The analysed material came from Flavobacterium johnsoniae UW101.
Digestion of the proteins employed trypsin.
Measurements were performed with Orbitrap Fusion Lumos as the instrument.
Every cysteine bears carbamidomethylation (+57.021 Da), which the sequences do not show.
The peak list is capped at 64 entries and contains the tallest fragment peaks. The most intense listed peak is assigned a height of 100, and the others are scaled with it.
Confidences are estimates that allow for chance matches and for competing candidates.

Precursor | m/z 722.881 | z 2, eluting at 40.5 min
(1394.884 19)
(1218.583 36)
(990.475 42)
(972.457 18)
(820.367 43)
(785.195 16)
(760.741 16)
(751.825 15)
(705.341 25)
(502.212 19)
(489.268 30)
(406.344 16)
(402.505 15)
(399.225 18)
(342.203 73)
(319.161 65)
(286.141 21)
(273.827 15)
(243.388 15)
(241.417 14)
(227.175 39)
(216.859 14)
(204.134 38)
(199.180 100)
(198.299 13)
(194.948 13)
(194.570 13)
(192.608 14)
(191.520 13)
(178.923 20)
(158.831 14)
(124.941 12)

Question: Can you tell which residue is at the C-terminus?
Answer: Lysine, i.e. K.

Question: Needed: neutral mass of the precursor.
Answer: It comes to 1443.747 Da, via (m/z − 1.00728) × 2.

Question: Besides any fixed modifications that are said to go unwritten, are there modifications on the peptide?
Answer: Yes, list deamidation on N12.

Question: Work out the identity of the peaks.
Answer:
- y2 +GK, 204.134
- y3 +N[Deamidated], 319.161
- y5 +GL, 489.268
- y7 +TD, 705.341
- y8 +D, 820.367
- y10 +GI, 990.475
- y12 +DL, 1218.583
- b2 +LI, 227.175
- b3 +D, 342.203
- y10-H2O, 972.457
- a2, 199.180
- internal DLG, 286.141
- internal IDLG, 399.225

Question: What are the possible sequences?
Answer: LIDLGIDTDGLN[Deamidated]GK
Match confidence: 99%

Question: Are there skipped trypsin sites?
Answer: Zero missed sites.

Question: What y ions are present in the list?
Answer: y2, y3, y5, y7, y8, y10 and y12.